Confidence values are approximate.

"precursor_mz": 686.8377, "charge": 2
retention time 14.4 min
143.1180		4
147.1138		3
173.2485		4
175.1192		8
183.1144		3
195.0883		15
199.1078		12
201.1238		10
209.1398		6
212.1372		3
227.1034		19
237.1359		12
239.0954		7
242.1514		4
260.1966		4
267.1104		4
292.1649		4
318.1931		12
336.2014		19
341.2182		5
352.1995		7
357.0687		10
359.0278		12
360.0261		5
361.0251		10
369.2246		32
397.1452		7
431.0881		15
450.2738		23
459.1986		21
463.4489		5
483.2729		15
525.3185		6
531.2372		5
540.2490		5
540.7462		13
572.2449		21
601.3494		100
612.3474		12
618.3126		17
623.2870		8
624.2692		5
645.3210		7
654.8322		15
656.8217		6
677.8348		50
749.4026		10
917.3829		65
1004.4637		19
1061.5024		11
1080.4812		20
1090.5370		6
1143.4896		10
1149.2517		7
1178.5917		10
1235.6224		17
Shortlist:
1. HGSDLNHSGVPPR - very high
Calculated mass: 1371.6644 Da | Mass error: -2.6 ppm | Cleavages seen: 8 of 12 | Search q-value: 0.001 | Stretches of unproven order: S3-D4, L5-N6, G9-V10
Assigned peaks:
  175.1192 y1
  369.2246 y3
  525.3185 y5
  612.3474 y6
  749.4026 y7
  1178.5917 y11
  1235.6224 y12
  618.3126 y12(2+)
  195.0883 b2
  397.1452 b4
  624.2692 b6
  1004.4637 b10
  352.1995 y3-NH3
  677.8348 precursor-H2O(2+)

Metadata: Species of origin: Arabidopsis thaliana. Arabidopsis cell cultures expressing GSrhino-tagged baits; GSrhino affinity pull-down, on-bead tryptic digestion; LC-MS/MS on Q Exactive; NSAF-based filtering against a control AP-MS dataset. Experimental condition: material: cell suspension culture; extract: GSrhino affinity purification, on-bead digest. The proteins had been digested by trypsin. Which instrument? Q Exactive.